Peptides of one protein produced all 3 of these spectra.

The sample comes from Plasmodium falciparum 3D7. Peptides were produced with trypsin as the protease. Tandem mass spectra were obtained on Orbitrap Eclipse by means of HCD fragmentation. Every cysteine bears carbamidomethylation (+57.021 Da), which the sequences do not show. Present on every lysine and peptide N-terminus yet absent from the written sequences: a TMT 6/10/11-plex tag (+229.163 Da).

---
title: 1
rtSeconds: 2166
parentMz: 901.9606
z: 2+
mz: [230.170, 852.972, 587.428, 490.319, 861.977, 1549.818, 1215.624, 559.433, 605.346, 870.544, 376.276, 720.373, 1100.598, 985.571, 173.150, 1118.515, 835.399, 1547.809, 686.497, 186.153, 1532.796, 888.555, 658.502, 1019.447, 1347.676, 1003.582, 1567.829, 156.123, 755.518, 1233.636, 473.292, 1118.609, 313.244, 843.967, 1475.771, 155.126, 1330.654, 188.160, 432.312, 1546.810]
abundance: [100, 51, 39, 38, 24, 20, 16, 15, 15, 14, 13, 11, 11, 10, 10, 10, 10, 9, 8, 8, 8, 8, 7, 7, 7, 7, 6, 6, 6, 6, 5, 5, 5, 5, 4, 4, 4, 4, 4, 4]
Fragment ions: 376.276 y_1; 490.319 y_2; 605.346 y_3; 720.373 y_4; 835.399 y_5; 587.428 b_1; 686.497 b_2; 473.292 y_2-NH3; 1019.447 y_7-H3PO4; 1118.515 y_8-H3PO4; 755.518 b_3-H3PO4; 870.544 b_4-H3PO4; 985.571 b_5-H3PO4; 1100.598 b_6-H3PO4; 1215.624 b_7-H3PO4; 559.433 a_1; 658.502 a_2; 852.972 precursor-H3PO4++; 230.170 tag ion
Sequence: KVS(ph)DDDDNK [very high]

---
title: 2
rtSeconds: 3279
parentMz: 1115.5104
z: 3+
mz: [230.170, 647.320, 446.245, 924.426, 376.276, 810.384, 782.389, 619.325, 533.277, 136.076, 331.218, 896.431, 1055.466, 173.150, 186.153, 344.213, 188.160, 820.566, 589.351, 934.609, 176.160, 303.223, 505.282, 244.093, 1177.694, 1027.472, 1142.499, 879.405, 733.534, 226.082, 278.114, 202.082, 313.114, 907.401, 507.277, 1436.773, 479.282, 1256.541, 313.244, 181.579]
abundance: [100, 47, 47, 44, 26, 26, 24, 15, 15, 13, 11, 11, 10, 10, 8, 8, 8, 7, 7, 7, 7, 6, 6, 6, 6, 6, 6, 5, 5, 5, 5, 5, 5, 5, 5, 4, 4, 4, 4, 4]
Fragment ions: 376.276 y_1; 733.534 y_2; 820.566 y_3; 934.609 y_4; 1177.694 y_6; 589.351 y_6++; 1436.773 y_9; 331.218 b_1; 446.245 b_2; 533.277 b_3; 647.320 b_4; 810.384 b_5; 924.426 b_6; 1055.466 b_7; 1142.499 b_8; 1256.541 b_9; 907.401 b_6-NH3; 303.223 a_1; 505.282 a_3; 619.325 a_4; 782.389 a_5; 896.431 a_6; 1027.472 a_7; 202.082 internal-SN; 226.082 internal-NE-H2O; 244.093 internal-NE; 278.114 internal-NY; 136.076 Imm-Y; 230.170 tag ion
Sequence: TDSNYNMSNENES(ph)ISGDNENSKK [high]; alternatively TDSNYNMSNENESIS(ph)GDNENSKK [very low]
The fragments leave the site open.

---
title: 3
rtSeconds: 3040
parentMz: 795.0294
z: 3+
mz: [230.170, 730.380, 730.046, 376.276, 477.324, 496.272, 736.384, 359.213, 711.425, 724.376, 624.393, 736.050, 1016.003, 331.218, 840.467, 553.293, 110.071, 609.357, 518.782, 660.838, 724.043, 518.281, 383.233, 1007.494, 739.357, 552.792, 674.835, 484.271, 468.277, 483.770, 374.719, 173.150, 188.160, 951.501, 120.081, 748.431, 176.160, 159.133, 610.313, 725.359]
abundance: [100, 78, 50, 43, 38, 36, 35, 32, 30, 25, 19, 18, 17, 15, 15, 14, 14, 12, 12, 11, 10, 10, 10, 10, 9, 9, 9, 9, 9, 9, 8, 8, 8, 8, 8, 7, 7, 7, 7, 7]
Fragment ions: 376.276 y_1; 477.324 y_2; 624.393 y_3; 711.425 y_4; 840.467 y_5; 359.213 b_1; 496.272 b_2; 609.357 b_3; 383.233 b_4++; 483.770 b_6++; 951.501 y_6-H2O; 748.431 b_4-NH3; 374.719 b_4-NH3++; 518.281 b_7-H3PO4++; 331.218 a_1; 468.277 a_2; 110.071 Imm-H; 120.081 Imm-F; 230.170 tag ion; 484.271 b_6++ 13C; 518.782 b_7-H3PO4++ 13C
Sequence: EHIRSNS(ph)S(ph)NEESFTK [high]; alternatively EHIRS(ph)NSS(ph)NEESFTK [very low]
The fragments leave the site open.

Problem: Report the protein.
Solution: Serine/threonine-protein phosphatase (PF3D7_1018200, C6S3C9).